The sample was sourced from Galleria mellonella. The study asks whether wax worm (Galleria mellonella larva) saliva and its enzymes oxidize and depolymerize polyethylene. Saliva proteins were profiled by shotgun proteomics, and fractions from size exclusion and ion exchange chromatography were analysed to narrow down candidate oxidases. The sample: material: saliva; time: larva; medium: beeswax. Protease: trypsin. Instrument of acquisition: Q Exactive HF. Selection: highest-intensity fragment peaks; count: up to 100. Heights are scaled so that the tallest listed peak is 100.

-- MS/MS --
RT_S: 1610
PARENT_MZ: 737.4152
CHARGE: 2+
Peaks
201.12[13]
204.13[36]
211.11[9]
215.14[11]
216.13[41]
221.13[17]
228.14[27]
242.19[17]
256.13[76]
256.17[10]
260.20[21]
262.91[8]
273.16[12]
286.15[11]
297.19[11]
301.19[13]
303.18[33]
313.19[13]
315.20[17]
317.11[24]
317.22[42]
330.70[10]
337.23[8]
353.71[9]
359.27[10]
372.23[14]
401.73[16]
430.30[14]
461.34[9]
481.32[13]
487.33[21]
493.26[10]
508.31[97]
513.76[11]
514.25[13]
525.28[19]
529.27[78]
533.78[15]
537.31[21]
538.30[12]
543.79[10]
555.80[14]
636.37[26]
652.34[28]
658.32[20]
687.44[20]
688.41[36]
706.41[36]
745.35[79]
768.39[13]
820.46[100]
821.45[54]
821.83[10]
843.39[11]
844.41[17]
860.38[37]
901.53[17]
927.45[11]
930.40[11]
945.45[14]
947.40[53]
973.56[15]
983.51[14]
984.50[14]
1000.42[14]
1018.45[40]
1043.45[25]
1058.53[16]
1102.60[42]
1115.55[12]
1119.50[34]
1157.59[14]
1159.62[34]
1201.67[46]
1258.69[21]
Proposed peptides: {"SK[Carbamidomethyl]VEEDVTVAVLK": "tentative, 60%", "[Carbamidomethyl]-SKVEEDVTVAVLK": "speculative, 5%"}
The doubt is over which residue is modified.
Measured neutral mass: 1472.816 Da
Assignments (best match): {"242.19": "y2-H2O", "256.13": "b2-NH3", "260.20": "y2", "273.16": "b2", "359.27": "y3", "372.23": "b3", "430.30": "y4", "513.76": "b9-H2O++", "514.25": "b9-NH3++", "745.35": "b6", "844.41": "b7", "927.45": "b8-H2O", "945.45": "b8", "973.56": "y9", "1102.60": "y10", "1115.55": "b10", "1201.67": "y11"}